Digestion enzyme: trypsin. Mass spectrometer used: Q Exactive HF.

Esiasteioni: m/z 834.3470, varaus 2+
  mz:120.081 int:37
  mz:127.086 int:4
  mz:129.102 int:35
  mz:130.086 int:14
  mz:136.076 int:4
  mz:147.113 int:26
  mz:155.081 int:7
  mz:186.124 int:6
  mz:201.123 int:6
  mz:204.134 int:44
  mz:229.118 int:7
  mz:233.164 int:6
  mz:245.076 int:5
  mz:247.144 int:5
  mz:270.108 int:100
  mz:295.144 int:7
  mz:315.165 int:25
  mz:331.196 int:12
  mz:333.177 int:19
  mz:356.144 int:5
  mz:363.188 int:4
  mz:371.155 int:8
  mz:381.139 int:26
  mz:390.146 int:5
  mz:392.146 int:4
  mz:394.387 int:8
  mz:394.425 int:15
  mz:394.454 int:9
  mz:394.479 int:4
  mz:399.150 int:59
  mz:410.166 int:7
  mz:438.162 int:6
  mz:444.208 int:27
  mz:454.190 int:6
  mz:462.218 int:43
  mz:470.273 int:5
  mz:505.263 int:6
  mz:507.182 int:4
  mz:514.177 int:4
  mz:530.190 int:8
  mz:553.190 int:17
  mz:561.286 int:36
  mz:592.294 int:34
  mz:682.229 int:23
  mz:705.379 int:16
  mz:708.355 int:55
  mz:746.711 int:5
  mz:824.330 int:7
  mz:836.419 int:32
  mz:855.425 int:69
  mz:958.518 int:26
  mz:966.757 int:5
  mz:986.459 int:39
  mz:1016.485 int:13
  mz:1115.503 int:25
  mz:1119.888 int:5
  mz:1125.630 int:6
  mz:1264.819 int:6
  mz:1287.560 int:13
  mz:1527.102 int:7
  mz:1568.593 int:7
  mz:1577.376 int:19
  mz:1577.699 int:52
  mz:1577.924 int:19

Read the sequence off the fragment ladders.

A neutral mass of 1666.679 Da follows from the precursor at m/z 834.3470 with charge 2+.

Reading the y ions from the C-terminus, with water plus a proton (19.018) as the start:
y1 147.113: +128.095 = K
y2 204.134: +57.021 = G
y3 333.177: +129.043 = E
y4 462.218: +129.041 = E
y5 561.286: +99.068 = V
y6 708.355: +147.069 = F
y7 855.425: +147.070 = F
y8 986.459: +131.034 = M
y9 1115.503: +129.044 = E
y11 1287.560: +172.057 = maybe D + G; order not shown
Delta (MH+ - last y): 380.13 = an unassigned stretch

Here is the b series, read from the N-terminus and starting from a proton (1.007):
b 381.139: +380.132 = an unassigned stretch
b 438.162: +57.023 = G
b 553.190: +115.028 = D
b 682.229: +129.039 = E

Sequence with mass gaps: {380.132}GDEMFFVEEGK.

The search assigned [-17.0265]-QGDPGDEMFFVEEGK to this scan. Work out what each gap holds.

- [-17.0265]-QGDP: calculated 380.133, observed 380.132
Whole peptide: calculated 1666.682 Da, measured 1666.679.

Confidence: almost certain
Fragment assignments:
147.113  y1
204.134  y2
333.177  y3
462.218  y4
561.286  y5
708.355  y6
855.425  y7
986.459  y8
1115.503  y9
1287.560  y11
381.139  b4
438.162  b5
553.190  b6
682.229  b7
129.102  y1-H2O
130.086  y1-NH3
186.124  y2-H2O
315.165  y3-H2O
444.208  y4-H2O
410.166  a5
127.086  int PG-CO
155.081  int PG
201.123  int VE-CO
229.118  int VE
245.076  int DE
247.144  int FV
270.108  int GDP
295.144  int FF
399.150  int PGDE
530.190  int PGDEM
120.081  imm(F)